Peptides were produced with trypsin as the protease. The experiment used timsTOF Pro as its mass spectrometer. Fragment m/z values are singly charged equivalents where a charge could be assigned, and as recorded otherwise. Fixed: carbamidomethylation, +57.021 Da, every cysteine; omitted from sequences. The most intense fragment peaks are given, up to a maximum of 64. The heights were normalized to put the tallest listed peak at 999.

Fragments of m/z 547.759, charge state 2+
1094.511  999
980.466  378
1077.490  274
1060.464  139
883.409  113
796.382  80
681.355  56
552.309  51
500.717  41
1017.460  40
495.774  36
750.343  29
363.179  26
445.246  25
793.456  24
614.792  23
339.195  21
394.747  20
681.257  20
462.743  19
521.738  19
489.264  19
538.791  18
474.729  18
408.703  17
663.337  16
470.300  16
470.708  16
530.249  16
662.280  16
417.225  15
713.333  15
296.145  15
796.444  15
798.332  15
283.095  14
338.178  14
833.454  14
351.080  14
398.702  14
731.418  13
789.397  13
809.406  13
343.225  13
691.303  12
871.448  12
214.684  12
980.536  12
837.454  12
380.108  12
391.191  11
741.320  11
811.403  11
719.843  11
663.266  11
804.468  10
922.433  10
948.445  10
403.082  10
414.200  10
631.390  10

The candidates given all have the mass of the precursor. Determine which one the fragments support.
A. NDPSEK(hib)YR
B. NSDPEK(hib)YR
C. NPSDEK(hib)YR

NPSDEK(hib)YR, choice C. Matches among the b and y ions: 4 for A, 4 for B and 7 for C.

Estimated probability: 90%
Peak labels:
y2: 338.178
y5 2+: 398.702
y3: 552.309
y4-H2O: 663.337
y4: 681.355
y5: 796.382
y6: 883.409
y7: 980.466
prec: 1094.511